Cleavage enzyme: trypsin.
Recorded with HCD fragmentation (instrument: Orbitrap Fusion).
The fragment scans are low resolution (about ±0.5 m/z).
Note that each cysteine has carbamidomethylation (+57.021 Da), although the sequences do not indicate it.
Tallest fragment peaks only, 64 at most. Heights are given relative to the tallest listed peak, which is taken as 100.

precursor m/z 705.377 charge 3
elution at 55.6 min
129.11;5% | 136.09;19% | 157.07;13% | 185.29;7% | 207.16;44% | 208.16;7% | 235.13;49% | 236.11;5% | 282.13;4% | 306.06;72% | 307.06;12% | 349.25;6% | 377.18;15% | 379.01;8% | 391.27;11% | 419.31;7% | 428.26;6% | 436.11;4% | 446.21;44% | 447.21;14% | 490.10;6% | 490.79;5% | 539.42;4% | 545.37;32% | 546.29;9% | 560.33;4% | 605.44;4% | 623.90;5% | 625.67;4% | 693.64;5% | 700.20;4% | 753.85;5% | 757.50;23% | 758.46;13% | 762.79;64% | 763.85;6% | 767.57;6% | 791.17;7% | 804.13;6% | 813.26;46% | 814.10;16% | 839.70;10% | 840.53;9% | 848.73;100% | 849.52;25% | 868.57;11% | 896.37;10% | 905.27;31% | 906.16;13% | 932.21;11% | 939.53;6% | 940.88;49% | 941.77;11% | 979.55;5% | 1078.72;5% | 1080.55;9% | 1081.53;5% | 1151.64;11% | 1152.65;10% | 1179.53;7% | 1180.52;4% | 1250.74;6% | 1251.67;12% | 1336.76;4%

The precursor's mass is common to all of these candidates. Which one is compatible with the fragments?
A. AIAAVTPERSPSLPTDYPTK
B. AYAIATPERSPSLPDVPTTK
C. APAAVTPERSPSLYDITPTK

Choice B, AYAIATPERSPSLPDVPTTK. Matching b and y ions: 5 for A, 15 for B and 6 for C.

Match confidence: 0.99
Annotated peaks:
129.11: y1-H2O
136.09: imm(Y)
207.16: a2
235.13: b2
306.06: b3
349.25: y3
391.27: a4
419.31: b4
428.26: y4-H2O
446.21: y4
447.21: y4 13C
490.10: b5
545.37: y5
546.29: y5 13C
757.50: y7
758.46: y7 13C
762.79: y14^2
804.13: y15-H2O^2
813.26: y15^2
839.70: y16-H2O^2
848.73: y16^2
896.37: y17-H2O^2 or y17-NH3^2
905.27: y17^2
939.53: y9-H2O
940.88: y18^2